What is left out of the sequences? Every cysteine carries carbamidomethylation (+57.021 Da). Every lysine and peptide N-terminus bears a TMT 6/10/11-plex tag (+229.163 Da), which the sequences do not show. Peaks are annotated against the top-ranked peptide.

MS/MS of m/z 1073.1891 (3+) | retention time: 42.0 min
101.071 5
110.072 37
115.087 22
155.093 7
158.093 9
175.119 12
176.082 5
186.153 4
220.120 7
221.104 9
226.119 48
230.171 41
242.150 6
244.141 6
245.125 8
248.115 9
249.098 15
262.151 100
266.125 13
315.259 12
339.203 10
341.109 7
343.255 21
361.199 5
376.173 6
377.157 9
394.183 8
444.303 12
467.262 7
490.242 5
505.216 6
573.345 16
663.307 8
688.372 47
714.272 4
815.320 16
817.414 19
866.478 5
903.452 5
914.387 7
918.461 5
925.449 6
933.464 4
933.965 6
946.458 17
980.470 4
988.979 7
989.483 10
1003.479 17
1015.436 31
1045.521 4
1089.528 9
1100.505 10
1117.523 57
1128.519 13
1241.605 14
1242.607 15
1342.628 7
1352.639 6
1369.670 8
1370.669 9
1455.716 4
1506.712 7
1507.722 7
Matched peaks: y1 at 175.119, y2 at 262.151, y6 at 714.272, y7 at 815.320, y8 at 914.387, y9 at 1015.436, y10 at 1128.519, y11 at 1241.605, y12 at 1369.670, y13 at 1506.712, b1 at 343.255, b2 at 444.303, b3 at 573.345, b4 at 688.372, b5 at 817.414, b6 at 946.458, b7 at 1003.479, b8 at 1117.523, b10 at 1342.628, b11 at 1455.716, b15(2+) at 988.979, b16(2+) at 1045.521, y1-17 at 158.093, y2-18 at 244.141, y2-17 at 245.125, y12-17 at 1352.639, b8-17 at 1100.505, b15-17(2+) at 980.470, a1 at 315.259, a6 at 918.461, a8 at 1089.528, int(PQ) at 226.119, int(QL) at 242.150, int(QH) at 266.125, int(PQL) at 339.203, int(QQH) at 394.183, int(PQLQ) at 467.262, imm(Q) at 101.071, imm(H) at 110.072, cleaved tag at 230.171, b15(2+) isotope at 989.483, y11 isotope at 1242.607, y12 isotope at 1370.669, y13 isotope at 1507.722
Top candidate: LTEDEEGNPQLQQHQLITVTM[+31.9898]SSDSR
Assignment confidence: 0.80
Runners-up: another sequence or form [0.20]
Observed mass: 3216.545 Da

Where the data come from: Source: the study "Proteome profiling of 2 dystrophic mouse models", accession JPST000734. The sample was prepared from Mus musculus. Conditions of this sample: strain: C57BL/6 background; material: tibialis anterior muscle; health: mixed: healthy and Duchenne muscular dystrophy models; time: 80 weeks of age; multiplexed genotypes: wild type, mdx, mdx52 (3 mice each); fraction: IEF fraction 27. The proteins had been digested by trypsin. The instrument in this experiment was Q Exactive; ions were fragmented by HCD.